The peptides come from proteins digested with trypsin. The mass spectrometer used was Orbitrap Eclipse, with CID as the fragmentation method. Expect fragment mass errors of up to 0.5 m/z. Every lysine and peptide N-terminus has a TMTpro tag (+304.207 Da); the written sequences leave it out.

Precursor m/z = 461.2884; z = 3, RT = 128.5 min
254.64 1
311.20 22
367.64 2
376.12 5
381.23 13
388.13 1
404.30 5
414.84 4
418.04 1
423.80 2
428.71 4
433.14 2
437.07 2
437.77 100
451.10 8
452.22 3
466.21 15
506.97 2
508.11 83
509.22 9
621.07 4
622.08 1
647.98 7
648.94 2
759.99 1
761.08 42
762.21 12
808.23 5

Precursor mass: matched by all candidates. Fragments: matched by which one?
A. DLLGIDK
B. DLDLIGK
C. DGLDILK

Answer: B, DLDLIGK.

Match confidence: 85%
Competing matches: ELDVLGK (prob. 10%)
Annotated peaks (top candidate):
  311.20 y3++
  381.23 b4++
  428.71 b5-H2O++
  433.14 y1-H2O
  437.77 b5++
  451.10 y1
  452.22 y1 isotope
  466.21 b6++
  508.11 y2
  509.22 y2 isotope
  621.07 y3
  622.08 y3 isotope
  647.98 b3
  648.94 b3 isotope
  761.08 b4
  762.21 b4 isotope